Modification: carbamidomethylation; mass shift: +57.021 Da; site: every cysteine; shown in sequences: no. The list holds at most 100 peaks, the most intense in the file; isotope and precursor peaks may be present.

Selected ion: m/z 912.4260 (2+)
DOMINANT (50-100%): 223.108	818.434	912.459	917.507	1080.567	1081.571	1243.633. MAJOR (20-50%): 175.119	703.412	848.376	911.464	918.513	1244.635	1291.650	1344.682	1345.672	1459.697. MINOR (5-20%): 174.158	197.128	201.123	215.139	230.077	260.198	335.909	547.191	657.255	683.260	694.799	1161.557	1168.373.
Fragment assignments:
175.119,y1
201.123,int TV
223.108,a2
230.077,int ND
703.412,y6
818.434,y7
917.507,y8
918.513,y8+i
1080.567,y9
1081.571,y9+i
1243.633,y10
1244.635,y10+i
1344.682,y11
1459.697,y12
Peptide call: SYNDTYYVDSQTVLR - 99%
Mods: none
Formula: C80H118N20O29
Calculated monoisotopic mass: 1822.8374 Da
Bond coverage: 8 of 14
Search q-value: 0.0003
Residues the ladder does not order: S1-N3, S10-L14

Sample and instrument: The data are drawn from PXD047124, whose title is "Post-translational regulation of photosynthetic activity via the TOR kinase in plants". The sample derives from Nicotiana benthamiana. Sample conditions: material: leaf; treatment: biotin labelling; time: 30 min; extract: streptavidin enrichment of biotinylated proteins. The proteins were cleaved with trypsin. Note that the data were acquired on Q Exactive with HCD fragmentation.